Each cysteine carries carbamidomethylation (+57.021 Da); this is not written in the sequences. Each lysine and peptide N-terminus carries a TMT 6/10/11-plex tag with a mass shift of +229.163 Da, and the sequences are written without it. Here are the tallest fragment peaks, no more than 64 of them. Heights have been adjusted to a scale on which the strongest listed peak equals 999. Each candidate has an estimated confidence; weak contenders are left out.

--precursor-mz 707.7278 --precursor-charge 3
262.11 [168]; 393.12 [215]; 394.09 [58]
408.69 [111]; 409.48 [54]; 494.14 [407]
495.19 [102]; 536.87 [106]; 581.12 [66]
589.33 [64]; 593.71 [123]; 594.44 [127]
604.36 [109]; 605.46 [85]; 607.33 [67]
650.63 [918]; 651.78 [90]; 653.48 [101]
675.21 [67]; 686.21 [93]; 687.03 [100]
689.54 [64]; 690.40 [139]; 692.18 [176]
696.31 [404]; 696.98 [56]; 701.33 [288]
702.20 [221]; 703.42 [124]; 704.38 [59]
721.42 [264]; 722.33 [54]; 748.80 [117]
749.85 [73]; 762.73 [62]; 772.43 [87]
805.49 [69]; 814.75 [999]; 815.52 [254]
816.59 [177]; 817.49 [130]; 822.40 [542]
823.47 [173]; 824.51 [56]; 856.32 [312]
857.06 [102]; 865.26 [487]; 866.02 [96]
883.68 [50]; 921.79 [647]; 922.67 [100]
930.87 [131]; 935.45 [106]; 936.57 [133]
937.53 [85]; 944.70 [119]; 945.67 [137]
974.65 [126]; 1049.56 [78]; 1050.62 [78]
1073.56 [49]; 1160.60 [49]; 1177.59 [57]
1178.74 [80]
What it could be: {"NIFVLQQNLTNITMSR": "99%"}
Modified residues: only the fixed ones
Calculated monoisotopic mass: 2120.1615 Da
Mass error: +0.0 ppm
Backbone bonds with an ion: 11 of 15
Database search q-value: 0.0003
Organism: Homo sapiens
Measured neutral mass: 2120.162 Da
Residues whose order the peaks leave open: N1-F3, V4-L5, S15-R16
Matched peaks: {"262.11": "y2+", "393.12": "y3+", "394.09": "y3+ iso1", "494.14": "y4+", "495.19": "y4+ iso1", "593.71": "b8++", "604.36": "b3+", "607.33": "y5+", "650.63": "b9++", "653.48": "y11++", "692.18": "b10-H2O++", "721.42": "y6+", "722.33": "y6+ iso1", "814.75": "b12++", "822.40": "y7+", "823.47": "y7+ iso1", "856.32": "b13-H2O++", "865.26": "b13++", "921.79": "b14-H2O++", "930.87": "b14++", "935.45": "y8+", "944.70": "b6+", "1049.56": "y9+", "1160.60": "y10-NH3+", "1177.59": "y10+"}

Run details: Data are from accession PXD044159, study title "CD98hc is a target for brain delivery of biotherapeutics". The material is from Homo sapiens. Proteolysis: trypsin. Fragmentation was carried out by CID, with Orbitrap Fusion as the instrument. Fragments were measured at unit resolution, so match them within 0.5 m/z.